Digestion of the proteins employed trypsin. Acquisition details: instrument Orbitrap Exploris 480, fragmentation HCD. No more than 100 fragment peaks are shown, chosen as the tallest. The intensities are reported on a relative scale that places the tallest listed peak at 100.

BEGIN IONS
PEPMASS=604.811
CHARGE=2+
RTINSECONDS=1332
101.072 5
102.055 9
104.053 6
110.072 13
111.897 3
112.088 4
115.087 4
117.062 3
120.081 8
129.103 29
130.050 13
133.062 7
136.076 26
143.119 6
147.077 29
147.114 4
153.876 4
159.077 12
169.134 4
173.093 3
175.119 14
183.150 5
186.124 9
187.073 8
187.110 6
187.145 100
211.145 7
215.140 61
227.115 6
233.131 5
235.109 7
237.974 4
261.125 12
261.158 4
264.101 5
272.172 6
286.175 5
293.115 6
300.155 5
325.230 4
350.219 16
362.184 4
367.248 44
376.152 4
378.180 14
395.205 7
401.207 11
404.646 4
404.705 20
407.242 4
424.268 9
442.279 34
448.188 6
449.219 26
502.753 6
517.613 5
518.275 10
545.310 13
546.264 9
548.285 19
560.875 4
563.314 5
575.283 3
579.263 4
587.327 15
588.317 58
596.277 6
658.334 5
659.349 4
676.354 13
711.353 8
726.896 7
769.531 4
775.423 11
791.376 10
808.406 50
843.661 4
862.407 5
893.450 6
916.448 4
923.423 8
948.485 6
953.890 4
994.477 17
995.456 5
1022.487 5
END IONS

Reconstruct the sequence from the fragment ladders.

The precursor, m/z 604.811 with charge state 2+, has neutral mass 1207.607 Da.

We read the y series from the C-terminus, starting from water plus a proton (19.018):
y1 133.062: +114.044 = N
y2 264.101: +131.039 = M
y4 449.219: +185.118 = a gap that could be G + K
y5 548.285: +99.066 = V
y6 711.353: +163.068 = Y
y7 808.406: +97.053 = P
y8 923.423: +115.017 = D
y9 994.477: +71.054 = A
Last y ion to MH+: 214.14 = a gap that could be L/I + T

b ions: N-terminus first, starting mass one proton (1.007):
b2 215.140: +214.133 = a gap that could be L/I + T
b3 286.175: +71.035 = A
b4 401.207: +115.032 = D

So far the sequence reads <gap 214.133>ADPYV<gap 185.118>MN, with masses in place of the unread parts.

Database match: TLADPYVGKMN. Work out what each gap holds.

The gap of 214.133 is TL, calculated 214.132.
The gap of 185.118 is GK, calculated 185.116.
Total: 1207.591 Da calculated, 1207.607 Da from the precursor.

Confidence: 90%
Peak labels: 187.145 [a2] | 215.140 [b2] | 808.406 [y7] | 449.219 [y4] | 136.076 [imm Y] | 404.705 [y7^2] | 548.285 [y5] | 994.477 [y9] | 676.354 [internal-PYVGKM] | 545.310 [internal-PYVGK] | 401.207 [b4] | 791.376 [y7-17] | 711.353 [y6] | 923.423 [y8] | 133.062 [y1] | 104.053 [imm M] | 300.155 [internal-LAD] | 286.175 [b3] | 264.101 [y2] | 376.152 [internal-DPY]